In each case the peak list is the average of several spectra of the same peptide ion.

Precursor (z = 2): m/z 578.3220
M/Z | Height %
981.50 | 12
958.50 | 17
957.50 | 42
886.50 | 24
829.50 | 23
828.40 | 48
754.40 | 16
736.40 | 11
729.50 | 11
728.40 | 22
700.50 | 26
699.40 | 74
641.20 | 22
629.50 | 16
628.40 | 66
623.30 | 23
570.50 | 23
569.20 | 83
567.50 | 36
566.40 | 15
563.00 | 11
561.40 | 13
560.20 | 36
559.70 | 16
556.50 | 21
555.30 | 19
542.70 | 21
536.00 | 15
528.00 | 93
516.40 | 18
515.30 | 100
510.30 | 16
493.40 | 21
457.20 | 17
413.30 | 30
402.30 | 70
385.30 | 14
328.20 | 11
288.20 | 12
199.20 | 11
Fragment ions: 288.20 [y2 +LR], 402.30 [y3 +N], 515.30 [y4 +I], 628.40 [y5 +L], 699.40 [y6 +A], 828.40 [y7 +E], 957.50 [y8 +E], 528.00 [y9++ +P], 199.20 [b2 +TP], 328.20 [b3 +E], 457.20 [b4 +E], 641.20 [b6 +AL], 754.40 [b7 +I], 981.50 [b9 +NL], 623.30 [b6-H2O], 736.40 [b7-H2O], 569.20 [precursor-H2O++], 516.40 [y4 13C], 629.50 [y5 13C], 700.50 [y6 13C], 829.50 [y7 13C], 958.50 [y8 13C]
Match: TPEEALINLR - confident, 99%
PTMs: none | Calculated mass: 1154.6295 Da | From protein: Enolase-phosphatase E1 (utr4, Q9P6Q2) | Protein positions: 51-60 | Protein's organism: Schizosaccharomyces pombe | Residues the ladder does not order: none

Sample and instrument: This one is from Schizosaccharomyces pombe. The method of fragmentation was CID. MS2 resolution: low (0.5 m/z tolerance).